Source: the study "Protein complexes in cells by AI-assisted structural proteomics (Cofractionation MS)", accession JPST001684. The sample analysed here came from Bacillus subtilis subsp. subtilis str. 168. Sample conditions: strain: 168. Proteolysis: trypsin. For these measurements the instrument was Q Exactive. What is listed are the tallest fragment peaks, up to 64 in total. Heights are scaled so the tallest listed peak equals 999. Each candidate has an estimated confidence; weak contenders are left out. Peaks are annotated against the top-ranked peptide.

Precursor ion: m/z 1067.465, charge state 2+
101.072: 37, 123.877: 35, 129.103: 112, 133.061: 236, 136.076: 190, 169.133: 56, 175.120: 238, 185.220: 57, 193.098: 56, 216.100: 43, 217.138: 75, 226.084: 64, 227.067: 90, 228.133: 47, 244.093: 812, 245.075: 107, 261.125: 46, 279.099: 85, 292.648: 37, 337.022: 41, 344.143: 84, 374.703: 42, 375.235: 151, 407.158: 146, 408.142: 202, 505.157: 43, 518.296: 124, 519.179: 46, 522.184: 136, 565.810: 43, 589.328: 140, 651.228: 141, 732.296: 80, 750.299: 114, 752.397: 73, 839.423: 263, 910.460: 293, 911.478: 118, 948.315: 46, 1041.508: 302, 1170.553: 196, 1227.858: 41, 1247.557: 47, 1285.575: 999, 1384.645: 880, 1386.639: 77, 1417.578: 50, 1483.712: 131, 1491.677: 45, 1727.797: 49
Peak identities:
y1	175.120
y3	375.235
y4	518.296
y5	589.328
y6	752.397
y7	839.423
y8	910.460
y9	1041.508
y10	1170.553
y11	1285.575
y12	1384.645
y13	1483.712
y15	1727.797
b2	244.093
b3	407.158
b4	522.184
b5	651.228
b6	750.299
b2-H2O	226.084
b2-NH3	227.067
b4-NH3	505.157
a2	216.100
int(DE)	245.075
int(YD)	279.099
int(DEV)	344.143
int(YDE)	408.142
immonium Q	101.072
immonium Y	136.076
Candidate peptides:
* DQYDEVVDEMASYAE[Methyl]SLR (confidence 90%)
PTMs: methylation on E15
Molecular formula: C90H136N22O36S
Explained intensity: 81%
Bonds covered: 15 of 17
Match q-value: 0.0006
Protein match: Putative aldehyde dehydrogenase DhaS (dhaS, O34660)